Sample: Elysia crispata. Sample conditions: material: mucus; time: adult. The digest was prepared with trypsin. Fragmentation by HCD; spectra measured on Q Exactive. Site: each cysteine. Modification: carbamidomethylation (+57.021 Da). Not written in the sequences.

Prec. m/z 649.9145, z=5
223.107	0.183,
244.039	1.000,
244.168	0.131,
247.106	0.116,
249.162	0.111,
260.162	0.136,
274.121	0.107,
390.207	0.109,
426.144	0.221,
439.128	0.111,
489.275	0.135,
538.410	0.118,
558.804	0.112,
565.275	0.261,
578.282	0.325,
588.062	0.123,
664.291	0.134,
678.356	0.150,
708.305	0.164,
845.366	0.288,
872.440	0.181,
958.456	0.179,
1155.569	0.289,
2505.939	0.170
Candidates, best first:
#1 SLGTPGFRPHTQTYMSLTDPGEGHIMGTTR, probability 60%
Precursor neutral mass: 3244.536 Da
Assignments: 565.275 (y5), 578.282 (y11²⁺), 678.356 (y6), 872.440 (y8), 1155.569 (y11)